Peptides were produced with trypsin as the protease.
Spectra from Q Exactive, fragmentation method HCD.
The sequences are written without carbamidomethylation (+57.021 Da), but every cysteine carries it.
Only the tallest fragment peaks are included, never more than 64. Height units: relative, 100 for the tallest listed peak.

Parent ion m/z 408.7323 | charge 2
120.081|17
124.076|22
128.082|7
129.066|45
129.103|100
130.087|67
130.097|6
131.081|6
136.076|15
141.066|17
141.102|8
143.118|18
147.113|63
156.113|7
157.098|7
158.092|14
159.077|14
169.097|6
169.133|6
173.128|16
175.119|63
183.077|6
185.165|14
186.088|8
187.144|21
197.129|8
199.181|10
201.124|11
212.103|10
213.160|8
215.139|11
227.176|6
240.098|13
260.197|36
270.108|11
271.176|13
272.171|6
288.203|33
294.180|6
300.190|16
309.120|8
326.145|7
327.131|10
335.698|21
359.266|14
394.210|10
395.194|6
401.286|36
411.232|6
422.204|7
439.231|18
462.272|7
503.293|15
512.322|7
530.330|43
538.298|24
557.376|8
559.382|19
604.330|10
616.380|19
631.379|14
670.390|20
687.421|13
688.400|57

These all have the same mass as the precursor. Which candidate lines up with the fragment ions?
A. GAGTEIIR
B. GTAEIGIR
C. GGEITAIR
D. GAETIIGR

Result: A, GAGTEIIR.

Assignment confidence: 0.99
Peak assignments: 175.119 y1, 288.203 y2, 401.286 y3, 530.330 y4, 631.379 y5, 688.400 y6, 129.066 b2, 186.088 b3, 271.176 y2-NH3, 512.322 y4-H2O, 670.390 y6-H2O, 335.698 y6-H2O 2+, 158.092 a3